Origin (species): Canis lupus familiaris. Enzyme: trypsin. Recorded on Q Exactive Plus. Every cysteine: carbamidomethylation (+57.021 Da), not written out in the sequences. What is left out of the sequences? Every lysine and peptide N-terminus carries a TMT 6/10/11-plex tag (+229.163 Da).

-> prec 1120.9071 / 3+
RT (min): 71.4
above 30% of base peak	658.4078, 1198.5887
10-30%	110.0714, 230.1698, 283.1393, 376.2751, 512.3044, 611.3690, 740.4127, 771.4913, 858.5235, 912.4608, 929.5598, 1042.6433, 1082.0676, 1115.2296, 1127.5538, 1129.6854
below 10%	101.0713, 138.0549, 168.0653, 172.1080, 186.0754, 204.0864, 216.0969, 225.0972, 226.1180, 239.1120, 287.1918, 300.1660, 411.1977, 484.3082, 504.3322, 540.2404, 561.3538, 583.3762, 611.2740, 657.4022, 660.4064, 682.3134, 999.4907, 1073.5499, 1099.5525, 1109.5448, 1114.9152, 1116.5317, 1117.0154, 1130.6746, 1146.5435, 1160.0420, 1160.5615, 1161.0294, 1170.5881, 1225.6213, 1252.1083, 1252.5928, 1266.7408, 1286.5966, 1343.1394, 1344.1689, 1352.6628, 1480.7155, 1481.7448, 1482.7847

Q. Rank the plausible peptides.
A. GPQVEGDSQAPGQQEAANTHSLASLPGQK
Certainty: confident
Other candidates: none found

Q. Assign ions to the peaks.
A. 658.41 [y4], 1198.59 [b10], 912.46 [b7], 230.17 [tag ion], 1127.55 [b9], 858.52 [y6], 929.56 [y7], 1129.69 [y9], 110.07 [Imm-H], 1115.23 [precursor-NH3+++], 376.28 [y1], 611.37 [b4], 1082.07 [y19++], 740.41 [b5], 283.14 [internal-PGQ], 771.49 [y5], 1042.64 [y8], 512.30 [b3], 540.24 [internal-PGQQE], 1266.74 [y10], 1114.92 [precursor-H2O+++], 287.19 [b1], 1170.59 [a10], 561.35 [y3], 999.49 [b8], 1099.55 [a9], 411.20 [internal-PGQQ], 1252.11 [b23++], 583.38 [a4], 1109.54 [b9-H2O], 1352.66 [b12], 1116.53 [b20++], 101.07 [Imm-Q], 1480.72 [b13], 1160.04 [b21++], 1286.60 [b24-H2O++], 1073.55 [y19-NH3++], 611.27 [internal-PGQQEA], 225.10 [internal-HS], 1343.14 [b25-H2O++], 216.10 [internal-SQ], 484.31 [a3], 226.12 [internal-PQ], 504.33 [y2], 239.11 [internal-TH]

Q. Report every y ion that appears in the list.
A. y1, y2, y3, y4, y5, y6, y7, y8, y9, y10 and y19.

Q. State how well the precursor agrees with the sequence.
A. Theoretical m/z = 1120.9110, thus error = -3.5 ppm.

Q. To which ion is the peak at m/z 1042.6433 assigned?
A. At m/z 1042.6433: y8, corresponding to the last 8 residues (LASLPGQK), charge 1+.

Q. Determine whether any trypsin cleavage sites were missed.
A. No.